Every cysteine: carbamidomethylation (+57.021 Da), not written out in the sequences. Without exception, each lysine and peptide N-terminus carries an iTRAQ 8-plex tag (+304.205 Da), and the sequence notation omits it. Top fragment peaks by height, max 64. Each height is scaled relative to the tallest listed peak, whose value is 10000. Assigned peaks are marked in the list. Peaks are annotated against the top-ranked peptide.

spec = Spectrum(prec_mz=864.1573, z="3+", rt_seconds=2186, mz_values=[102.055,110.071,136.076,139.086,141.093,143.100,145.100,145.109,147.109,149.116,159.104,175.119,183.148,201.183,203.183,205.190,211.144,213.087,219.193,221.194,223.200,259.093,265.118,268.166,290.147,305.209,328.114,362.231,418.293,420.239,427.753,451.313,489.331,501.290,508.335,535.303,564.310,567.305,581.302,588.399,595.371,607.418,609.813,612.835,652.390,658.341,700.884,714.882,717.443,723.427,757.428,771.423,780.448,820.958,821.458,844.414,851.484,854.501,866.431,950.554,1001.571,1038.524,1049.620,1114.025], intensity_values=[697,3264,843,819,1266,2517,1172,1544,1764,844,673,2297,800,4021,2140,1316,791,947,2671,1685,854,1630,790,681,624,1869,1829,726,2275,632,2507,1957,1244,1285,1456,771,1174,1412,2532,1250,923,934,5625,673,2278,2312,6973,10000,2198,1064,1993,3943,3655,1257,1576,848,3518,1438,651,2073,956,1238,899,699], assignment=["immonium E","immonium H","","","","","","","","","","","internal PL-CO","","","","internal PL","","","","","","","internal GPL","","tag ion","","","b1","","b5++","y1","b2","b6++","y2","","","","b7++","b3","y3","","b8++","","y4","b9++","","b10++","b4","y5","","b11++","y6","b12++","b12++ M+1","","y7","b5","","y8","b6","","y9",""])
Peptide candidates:
  LAVEHFCGPLLVVAGAGSGK 99%
Formula: C103[13C]14H192N30[15N]2O31S | Precursor error: -2.4 ppm | Observed mass: 2589.450 Da

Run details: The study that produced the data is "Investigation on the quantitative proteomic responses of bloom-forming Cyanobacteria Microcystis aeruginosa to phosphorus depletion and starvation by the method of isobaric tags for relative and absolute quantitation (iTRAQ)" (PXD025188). Material from Microcystis aeruginosa was analysed. Experimental condition: strain: FACHB-905; material: cells; medium: BG-11 with varied phosphorus; time: 7 days; mixed conditions: phosphorus 5.4 mg/L (2 replicates), 0.054 mg/L (3 replicates), 0 mg/L (3 replicates); fraction: SCX fraction 10. Cleavage enzyme: trypsin. The instrument was Q Exactive HF, and the fragmentation method was HCD.